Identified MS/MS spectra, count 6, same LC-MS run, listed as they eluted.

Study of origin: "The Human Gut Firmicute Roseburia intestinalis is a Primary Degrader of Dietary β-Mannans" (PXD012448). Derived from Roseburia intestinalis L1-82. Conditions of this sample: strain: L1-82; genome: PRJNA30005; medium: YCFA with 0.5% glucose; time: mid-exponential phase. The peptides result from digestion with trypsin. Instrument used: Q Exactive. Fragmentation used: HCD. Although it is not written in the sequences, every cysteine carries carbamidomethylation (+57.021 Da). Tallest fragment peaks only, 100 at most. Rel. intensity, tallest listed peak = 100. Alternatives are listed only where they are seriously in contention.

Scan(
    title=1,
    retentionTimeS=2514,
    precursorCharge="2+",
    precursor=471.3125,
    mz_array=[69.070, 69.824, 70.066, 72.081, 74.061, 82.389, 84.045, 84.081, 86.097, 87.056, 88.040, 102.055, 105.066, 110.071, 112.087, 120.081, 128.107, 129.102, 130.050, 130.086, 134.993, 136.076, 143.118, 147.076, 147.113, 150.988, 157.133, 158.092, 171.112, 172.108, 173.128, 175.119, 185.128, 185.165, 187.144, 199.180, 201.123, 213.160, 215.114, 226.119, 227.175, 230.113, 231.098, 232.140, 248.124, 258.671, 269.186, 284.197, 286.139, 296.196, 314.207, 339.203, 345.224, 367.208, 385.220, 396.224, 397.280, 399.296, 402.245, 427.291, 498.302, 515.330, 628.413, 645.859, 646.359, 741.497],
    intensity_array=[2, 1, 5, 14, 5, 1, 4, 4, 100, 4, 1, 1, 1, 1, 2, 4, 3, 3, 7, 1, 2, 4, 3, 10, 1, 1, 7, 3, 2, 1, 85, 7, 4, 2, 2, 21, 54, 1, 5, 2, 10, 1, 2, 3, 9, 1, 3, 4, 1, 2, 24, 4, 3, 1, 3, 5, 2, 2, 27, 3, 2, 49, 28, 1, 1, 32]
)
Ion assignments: 175.119 [y(1)]; 232.140 [y(2)]; 345.224 [y(3)]; 402.245 [y(4)]; 515.330 [y(5)]; 628.413 [y(6)]; 741.497 [y(7)]; 201.123 [b(2)]; 314.207 [b(3)]; 427.291 [b(4)]; 158.092 [y(1)-NH3]; 215.114 [y(2)-NH3]; 385.220 [y(4)-NH3]; 498.302 [y(5)-NH3]; 296.196 [b(3)-H2O]; 173.128 [a(2)]; 399.296 [a(4)]; 143.118 [internal IG-CO]; 171.112 [internal IG]; 199.180 [internal IL-CO]; 227.175 [internal IL]; 284.197 [internal IIG]; 397.280 [internal LIIG]; 86.097 [imm(L/I)]; 112.087 [imm(R-NH3)]
Sequence: SILIIGLGR [0.99]
Theoretical neutral mass: 940.6070 Da | Matched intensity: 79% | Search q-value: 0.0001 | Taxon: Roseburia intestinalis | Stretches of unproven order: S1-I2

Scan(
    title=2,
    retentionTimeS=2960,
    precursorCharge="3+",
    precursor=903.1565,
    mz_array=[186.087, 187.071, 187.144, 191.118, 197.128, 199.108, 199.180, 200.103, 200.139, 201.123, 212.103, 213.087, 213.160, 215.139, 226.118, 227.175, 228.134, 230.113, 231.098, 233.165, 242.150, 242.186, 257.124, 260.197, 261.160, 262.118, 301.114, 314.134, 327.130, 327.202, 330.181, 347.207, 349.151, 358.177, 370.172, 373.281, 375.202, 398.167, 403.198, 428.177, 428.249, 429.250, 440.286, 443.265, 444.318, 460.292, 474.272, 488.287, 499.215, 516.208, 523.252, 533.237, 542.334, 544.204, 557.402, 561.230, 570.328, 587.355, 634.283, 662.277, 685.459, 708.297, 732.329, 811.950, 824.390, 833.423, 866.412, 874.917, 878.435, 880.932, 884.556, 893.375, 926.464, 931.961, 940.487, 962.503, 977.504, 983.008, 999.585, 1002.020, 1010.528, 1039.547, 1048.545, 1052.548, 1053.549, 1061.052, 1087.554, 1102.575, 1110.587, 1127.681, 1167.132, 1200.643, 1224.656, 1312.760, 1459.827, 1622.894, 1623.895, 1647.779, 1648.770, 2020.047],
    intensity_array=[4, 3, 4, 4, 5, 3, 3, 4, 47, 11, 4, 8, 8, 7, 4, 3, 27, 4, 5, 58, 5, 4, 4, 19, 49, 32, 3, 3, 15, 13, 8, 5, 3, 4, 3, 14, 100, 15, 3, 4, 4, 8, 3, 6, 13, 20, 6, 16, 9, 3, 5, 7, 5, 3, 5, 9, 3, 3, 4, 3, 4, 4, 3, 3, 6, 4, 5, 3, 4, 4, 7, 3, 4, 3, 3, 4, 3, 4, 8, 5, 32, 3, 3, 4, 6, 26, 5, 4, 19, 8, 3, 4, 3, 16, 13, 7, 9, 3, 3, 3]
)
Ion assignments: 260.197 [y(2)]; 373.281 [y(3)]; 187.144 [y(3)^2]; 444.318 [y(4)]; 557.402 [y(5)]; 685.459 [y(6)]; 884.556 [y(8)]; 999.585 [y(9)]; 1127.681 [y(10)]; 1312.760 [y(12)]; 1459.827 [y(13)]; 1622.894 [y(14)]; 811.950 [y(14)^2]; 2020.047 [y(18)]; 1010.528 [y(18)^2]; 1061.052 [y(19)^2]; 1110.587 [y(20)^2]; 1167.132 [y(21)^2]; 261.160 [b(2)]; 375.202 [b(3)]; 488.287 [b(4)]; 587.355 [b(5)]; 242.186 [y(2)-H2O]; 1002.020 [y(18)-NH3^2]; 1052.548 [y(19)-NH3^2]; 358.177 [b(3)-NH3]; 570.328 [b(5)-NH3]; 233.165 [a(2)]; 347.207 [a(3)]; 460.292 [a(4)]; 186.087 [internal NA]; 187.071 [internal DA]; 199.108 [internal TP]; 199.180 [internal II-CO]; 200.103 [internal AQ]; 200.139 [internal NI-CO]; 201.123 [internal VT]; 213.087 [internal PD]; 213.160 [internal IV]; 227.175 [internal II]; 228.134 [internal NI]; 242.150 [internal QL]; 257.124 [internal QQ]; 262.118 [internal FN]; 301.114 [internal DNA]; 314.134 [internal TPD]; 327.130 [internal PDN]; 327.202 [internal NIV]; 349.151 [internal NAY]; 398.167 [internal PDNA]; 428.177 [internal TPDN]; 428.249 [internal NIVT]; 474.272 [internal FNIV]; 561.230 [internal PDNAY]; 708.297 [internal PDNAYF]; 1623.895 [y(14) M+1]
Sequence: LFNIVTPDNAYFGQKDAQQLAIIK [0.99]
Theoretical neutral mass: 2706.4381 Da | Matched intensity: 79% | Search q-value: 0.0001 | Taxon: Roseburia intestinalis | Stretches of unproven order: L1-F2, P7-A10, G13-Q14, A17-Q18, I23-K24

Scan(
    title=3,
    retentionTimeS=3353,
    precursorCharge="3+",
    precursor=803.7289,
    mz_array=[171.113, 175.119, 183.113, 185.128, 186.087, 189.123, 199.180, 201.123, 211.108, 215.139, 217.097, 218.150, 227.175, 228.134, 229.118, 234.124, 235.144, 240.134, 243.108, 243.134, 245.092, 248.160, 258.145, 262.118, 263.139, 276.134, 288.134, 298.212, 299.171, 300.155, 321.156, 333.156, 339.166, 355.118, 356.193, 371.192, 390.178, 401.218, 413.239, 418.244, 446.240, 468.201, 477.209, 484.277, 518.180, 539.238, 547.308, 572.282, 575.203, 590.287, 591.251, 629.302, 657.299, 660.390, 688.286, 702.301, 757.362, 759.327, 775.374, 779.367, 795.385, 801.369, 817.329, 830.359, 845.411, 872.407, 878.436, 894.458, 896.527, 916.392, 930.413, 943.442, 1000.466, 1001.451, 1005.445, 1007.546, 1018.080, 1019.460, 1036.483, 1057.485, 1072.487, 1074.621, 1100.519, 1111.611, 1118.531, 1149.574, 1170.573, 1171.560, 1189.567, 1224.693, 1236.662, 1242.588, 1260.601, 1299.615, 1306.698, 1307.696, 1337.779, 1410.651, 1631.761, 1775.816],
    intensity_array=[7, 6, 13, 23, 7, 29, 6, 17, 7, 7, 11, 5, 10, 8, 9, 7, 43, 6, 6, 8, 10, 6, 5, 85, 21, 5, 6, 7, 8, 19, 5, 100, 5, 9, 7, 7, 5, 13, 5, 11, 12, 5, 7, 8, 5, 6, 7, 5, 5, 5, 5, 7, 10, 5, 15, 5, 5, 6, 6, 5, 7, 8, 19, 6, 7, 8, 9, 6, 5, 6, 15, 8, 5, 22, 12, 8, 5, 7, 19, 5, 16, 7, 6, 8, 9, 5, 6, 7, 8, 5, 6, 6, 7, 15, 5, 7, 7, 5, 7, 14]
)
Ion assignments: 189.123 [y(2)]; 845.411 [y(8)]; 1005.445 [y(9)]; 1118.531 [y(10)]; 1189.567 [y(11)]; 1260.601 [y(12)]; 262.118 [b(2)]; 333.156 [b(3)]; 446.240 [b(4)]; 590.287 [b(6)]; 1036.483 [b(11)]; 1149.574 [b(12)]; 171.113 [y(2)-H2O]; 300.155 [y(3)-H2O]; 413.239 [y(4)-H2O]; 1100.519 [y(10)-H2O]; 1171.560 [y(11)-H2O]; 1242.588 [y(12)-H2O]; 245.092 [b(2)-NH3]; 572.282 [b(6)-H2O]; 629.302 [b(7)-H2O]; 1019.460 [b(11)-NH3]; 234.124 [a(2)]; 418.244 [a(4)]; 228.134 [internal GGL]; 240.134 [internal IGS-H2O]; 243.108 [internal QGG]; 258.145 [internal IGS]; 299.171 [internal NAI]; 355.118 [internal CGH]; 356.193 [internal NAIG]; 390.178 [internal GFQG]; 468.201 [internal LCGH]; 518.180 [internal CGHY]
Sequence: FNAIGSGFQGGLAALCGHYGIEVA [0.90]
Theoretical neutral mass: 2408.1583 Da | Matched intensity: 44% | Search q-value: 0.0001 | Taxon: Roseburia intestinalis | Stretches of unproven order: F1-N2, G5-S6, G7-G11, G17-E22, V23-A24
Probable co-eluting peptide: IAIADILVDEGYIAK/2 at m/z 802.45, with 185.128 [b(2)]; 218.150 [y(2)]; 298.212 [b(3)]; 484.277 [b(5)]; 795.385 [y(7)]; 894.458 [y(8)]; 1007.546 [y(9)]

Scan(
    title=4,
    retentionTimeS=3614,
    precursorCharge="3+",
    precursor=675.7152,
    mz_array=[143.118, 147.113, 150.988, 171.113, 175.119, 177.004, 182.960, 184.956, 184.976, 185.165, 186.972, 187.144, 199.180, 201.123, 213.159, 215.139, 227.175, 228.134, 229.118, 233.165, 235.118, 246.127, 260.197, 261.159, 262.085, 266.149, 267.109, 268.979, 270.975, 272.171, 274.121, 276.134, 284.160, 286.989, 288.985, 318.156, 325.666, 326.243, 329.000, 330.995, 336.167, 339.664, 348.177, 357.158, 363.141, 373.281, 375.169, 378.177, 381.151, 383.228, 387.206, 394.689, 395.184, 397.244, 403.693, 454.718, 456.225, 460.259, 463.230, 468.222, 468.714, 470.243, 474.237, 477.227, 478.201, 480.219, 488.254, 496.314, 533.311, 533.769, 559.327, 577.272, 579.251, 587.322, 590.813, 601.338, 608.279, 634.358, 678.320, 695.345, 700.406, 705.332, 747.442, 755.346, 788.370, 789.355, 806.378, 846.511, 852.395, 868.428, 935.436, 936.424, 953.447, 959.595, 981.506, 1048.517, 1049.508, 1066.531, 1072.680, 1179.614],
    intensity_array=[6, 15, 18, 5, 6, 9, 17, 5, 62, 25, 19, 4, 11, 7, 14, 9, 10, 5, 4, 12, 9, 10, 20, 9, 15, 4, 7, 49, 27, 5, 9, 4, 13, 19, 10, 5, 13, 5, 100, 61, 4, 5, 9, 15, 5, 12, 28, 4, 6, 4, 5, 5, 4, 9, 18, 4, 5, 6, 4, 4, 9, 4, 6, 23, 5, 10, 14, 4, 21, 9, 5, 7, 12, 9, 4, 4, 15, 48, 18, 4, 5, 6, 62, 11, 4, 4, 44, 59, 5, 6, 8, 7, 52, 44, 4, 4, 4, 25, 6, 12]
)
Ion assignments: 147.113 [y(1)]; 260.197 [y(2)]; 373.281 [y(3)]; 187.144 [y(3)^2]; 533.311 [y(4)]; 634.358 [y(5)]; 747.442 [y(6)]; 846.511 [y(7)]; 959.595 [y(8)]; 1072.680 [y(9)]; 336.167 [b(3)]; 579.251 [b(5)]; 678.320 [b(6)]; 339.664 [b(6)^2]; 806.378 [b(7)]; 403.693 [b(7)^2]; 953.447 [b(8)]; 477.227 [b(8)^2]; 1066.531 [b(9)]; 533.769 [b(9)^2]; 1179.614 [b(10)]; 318.156 [b(3)-H2O]; 788.370 [b(7)-H2O]; 789.355 [b(7)-NH3]; 394.689 [b(7)-H2O^2]; 935.436 [b(8)-H2O]; 936.424 [b(8)-NH3]; 468.222 [b(8)-H2O^2]; 468.714 [b(8)-NH3^2]; 1048.517 [b(9)-H2O]; 1049.508 [b(9)-NH3]; 171.113 [a(2)]; 185.165 [internal LV-CO]; 199.180 [internal LL-CO]; 213.159 [internal LV]; 215.139 [internal LT]; 227.175 [internal LL]; 228.134 [internal VQ]; 233.165 [internal FL-CO]; 235.118 [internal PH]; 246.127 [internal CI-CO]; 261.159 [internal FL]; 262.085 [internal TC]; 267.109 [internal HE]; 274.121 [internal CI]; 276.134 [internal QF]; 326.243 [internal LLV]; 357.158 [internal LTC-H2O]; 363.141 [internal HEN-H2O]; 375.169 [internal LTC]; 381.151 [internal HEN]; 387.206 [internal CIL]; 474.237 [internal VLTC]; 478.201 [internal PHEN]; 480.219 [internal HENV]; 488.254 [internal LTCI]; 577.272 [internal PHENV]; 705.332 [internal PHENVQ]
Sequence: TPHENVQFLLVLTCILK [0.99]
Theoretical neutral mass: 2024.1129 Da | Matched intensity: 59% | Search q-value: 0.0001 | Taxon: Roseburia intestinalis | Stretches of unproven order: T1-H3, E4-N5

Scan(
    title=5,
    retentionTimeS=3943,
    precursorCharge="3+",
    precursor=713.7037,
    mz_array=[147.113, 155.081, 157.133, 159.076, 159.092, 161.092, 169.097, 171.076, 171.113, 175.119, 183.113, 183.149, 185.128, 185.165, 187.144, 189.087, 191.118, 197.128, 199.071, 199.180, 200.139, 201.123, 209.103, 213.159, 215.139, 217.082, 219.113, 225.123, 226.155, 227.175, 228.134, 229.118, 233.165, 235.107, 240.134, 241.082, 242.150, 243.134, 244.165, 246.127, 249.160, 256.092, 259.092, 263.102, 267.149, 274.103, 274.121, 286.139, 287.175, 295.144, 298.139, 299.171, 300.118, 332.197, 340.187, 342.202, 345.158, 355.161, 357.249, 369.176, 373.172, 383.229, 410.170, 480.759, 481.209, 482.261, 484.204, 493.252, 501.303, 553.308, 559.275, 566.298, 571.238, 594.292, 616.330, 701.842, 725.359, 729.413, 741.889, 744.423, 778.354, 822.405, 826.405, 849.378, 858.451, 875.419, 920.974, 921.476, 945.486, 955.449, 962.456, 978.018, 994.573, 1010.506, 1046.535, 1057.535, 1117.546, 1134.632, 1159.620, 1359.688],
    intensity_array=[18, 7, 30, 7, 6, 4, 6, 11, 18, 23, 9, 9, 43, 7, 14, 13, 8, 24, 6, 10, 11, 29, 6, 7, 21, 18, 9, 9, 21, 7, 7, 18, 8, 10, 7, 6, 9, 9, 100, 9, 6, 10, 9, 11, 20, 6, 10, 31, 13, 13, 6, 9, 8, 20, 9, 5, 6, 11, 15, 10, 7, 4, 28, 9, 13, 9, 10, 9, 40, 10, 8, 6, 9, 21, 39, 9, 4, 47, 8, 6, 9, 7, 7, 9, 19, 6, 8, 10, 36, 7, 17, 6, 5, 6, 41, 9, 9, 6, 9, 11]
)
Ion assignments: 147.113 [y(1)]; 244.165 [y(2)]; 357.249 [y(3)]; 501.303 [y(5)]; 616.330 [y(6)]; 729.413 [y(7)]; 858.451 [y(8)]; 945.486 [y(9)]; 1046.535 [y(10)]; 1159.620 [y(11)]; 185.128 [b(2)]; 332.197 [b(3)]; 594.292 [b(5)]; 822.405 [b(7)]; 226.155 [y(2)-H2O]; 242.150 [y(5)-H2O^2]; 962.456 [b(9)-H2O]; 157.133 [a(2)]; 566.298 [a(5)]; 256.092 [internal DGT-H2O]; 274.103 [internal DGT]; 286.139 [internal IDG]; 373.172 [internal IDGS]; 410.170 [internal FFD]; 481.209 [internal AFFD]
Sequence: IAFFDIDGTLTSEIDGSLPK [0.99]
Theoretical neutral mass: 2138.0783 Da | Matched intensity: 47% | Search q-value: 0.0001 | Taxon: Roseburia intestinalis | Stretches of unproven order: I1-A2, F4-D5, I6-D7, G8-T9, G16-S17

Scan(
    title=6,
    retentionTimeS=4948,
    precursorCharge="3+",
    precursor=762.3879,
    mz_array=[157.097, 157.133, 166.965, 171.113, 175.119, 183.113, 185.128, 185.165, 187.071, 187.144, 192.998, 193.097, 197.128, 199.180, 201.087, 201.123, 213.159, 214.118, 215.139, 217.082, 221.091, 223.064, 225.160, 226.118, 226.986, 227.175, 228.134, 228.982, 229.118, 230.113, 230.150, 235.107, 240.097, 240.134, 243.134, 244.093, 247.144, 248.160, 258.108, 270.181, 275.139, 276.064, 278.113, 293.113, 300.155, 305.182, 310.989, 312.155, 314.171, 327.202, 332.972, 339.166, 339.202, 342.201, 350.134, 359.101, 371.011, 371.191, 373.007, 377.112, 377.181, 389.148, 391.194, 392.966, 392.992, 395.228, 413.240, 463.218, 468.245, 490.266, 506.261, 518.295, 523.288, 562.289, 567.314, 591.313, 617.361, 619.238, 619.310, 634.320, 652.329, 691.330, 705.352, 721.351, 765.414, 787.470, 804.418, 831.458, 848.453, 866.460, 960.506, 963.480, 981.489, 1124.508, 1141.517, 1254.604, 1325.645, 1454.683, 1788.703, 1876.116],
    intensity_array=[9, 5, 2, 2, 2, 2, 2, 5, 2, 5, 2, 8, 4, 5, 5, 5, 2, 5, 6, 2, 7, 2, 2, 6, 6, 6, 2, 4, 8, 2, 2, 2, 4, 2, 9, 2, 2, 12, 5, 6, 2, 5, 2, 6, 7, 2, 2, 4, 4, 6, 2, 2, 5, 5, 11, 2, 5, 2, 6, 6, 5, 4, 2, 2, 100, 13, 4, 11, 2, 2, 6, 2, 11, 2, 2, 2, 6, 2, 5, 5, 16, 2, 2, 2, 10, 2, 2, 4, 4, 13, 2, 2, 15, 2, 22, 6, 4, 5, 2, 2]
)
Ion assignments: 248.160 [y(2)]; 395.228 [y(3)]; 523.288 [y(4)]; 652.329 [y(5)]; 765.414 [y(6)]; 866.460 [y(7)]; 981.489 [y(8)]; 1141.517 [y(9)]; 1254.604 [y(10)]; 1325.645 [y(11)]; 1454.683 [y(12)]; 157.097 [b(2)]; 270.181 [b(3)]; 327.202 [b(4)]; 490.266 [b(5)]; 619.310 [b(6)]; 831.458 [b(8)]; 960.506 [b(9)]; 230.150 [y(2)-H2O]; 506.261 [y(4)-NH3]; 634.320 [y(5)-H2O]; 848.453 [y(7)-H2O]; 963.480 [y(8)-H2O]; 591.313 [a(6)]; 300.155 [internal VEA]; 314.171 [internal EAL]; 342.201 [internal ELV]; 350.134 [internal GYE]; 359.101 [internal CDT-H2O]; 371.191 [internal LEQ]; 377.112 [internal CDT]; 377.181 [internal QFT]; 389.148 [internal LCD]; 413.240 [internal LVEA]; 463.218 [internal IGYE]
Sequence: GVIGYELVEALCDTLEQFTK [0.99]
Theoretical neutral mass: 2284.1297 Da | Matched intensity: 43% | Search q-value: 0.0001 | Taxon: Roseburia intestinalis | Stretches of unproven order: G1-V2, L7-V8, T19-K20